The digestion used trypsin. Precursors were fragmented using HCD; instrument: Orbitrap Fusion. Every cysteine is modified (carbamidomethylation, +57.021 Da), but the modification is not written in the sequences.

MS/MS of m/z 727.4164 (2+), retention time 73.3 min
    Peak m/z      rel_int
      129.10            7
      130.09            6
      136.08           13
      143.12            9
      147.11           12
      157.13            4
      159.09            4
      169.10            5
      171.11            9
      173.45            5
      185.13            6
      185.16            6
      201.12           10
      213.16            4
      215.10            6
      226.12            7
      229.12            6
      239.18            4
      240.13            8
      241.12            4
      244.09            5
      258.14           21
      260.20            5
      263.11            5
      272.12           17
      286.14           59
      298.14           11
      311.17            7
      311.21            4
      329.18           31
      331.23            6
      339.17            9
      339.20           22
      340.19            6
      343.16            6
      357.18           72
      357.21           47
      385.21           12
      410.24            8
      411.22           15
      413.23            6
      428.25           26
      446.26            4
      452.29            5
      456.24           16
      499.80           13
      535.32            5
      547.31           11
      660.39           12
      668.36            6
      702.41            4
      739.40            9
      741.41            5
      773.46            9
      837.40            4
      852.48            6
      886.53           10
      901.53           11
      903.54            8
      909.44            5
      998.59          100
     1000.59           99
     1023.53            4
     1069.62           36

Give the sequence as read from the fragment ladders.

The 2+ precursor ion, m/z 727.4164, has neutral mass 1452.818 Da.

y ions read from the C-terminal end; the starting point is water plus a proton (19.018):
y1 147.11: +128.09 = K
y2 260.20: +113.09 = L/I
y3 331.23: +71.03 = A
y4 446.26: +115.03 = D
y5 547.31: +101.05 = T
y6 660.39: +113.08 = L/I
y? 901.53: +241.14 = perhaps L/I + Q (order unknown)
y? 998.59: +97.06 = P
y? 1069.62: +71.03 = A
Whole peptide (MH+) minus the last y ion: 384.21 = an open gap

Reading from the N-terminal end, the b series starts at a proton (1.007):
b2 215.10: +214.09 = perhaps D + V (order unknown)
b3 272.12: +57.02 = G
b4 385.21: +113.09 = L/I
b5 456.24: +71.03 = A

From these steps alone: (214.09 Da)GLAP(241.14 Da)LTDALK. L = Leu or Ile.

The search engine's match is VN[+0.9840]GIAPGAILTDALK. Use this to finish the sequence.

The gap of 214.09 is VN[+0.9840], calculated 214.095.
The gap of 241.14 is GAI, calculated 241.143.
Its calculated mass is 1452.819 Da, and the precursor gives 1452.818.

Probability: 98%
Annotated peaks: 147.11 -> y1 | 260.20 -> y2 | 331.23 -> y3 | 446.26 -> y4 | 547.31 -> y5 | 660.39 -> y6 | 901.53 -> y9 | 998.59 -> y10 | 499.80 -> y10++ | 1069.62 -> y11 | 535.32 -> y11++ | 215.10 -> b2 | 272.12 -> b3 | 385.21 -> b4 | 456.24 -> b5 | 129.10 -> y1-H2O | 130.09 -> y1-NH3 | 428.25 -> y4-H2O | 357.21 -> a4 | 226.12 -> internal APG | 286.14 -> internal N[+0.9840]GI | 339.20 -> internal GIAP | 357.18 -> internal N[+0.9840]GIA | 452.29 -> internal PGAIL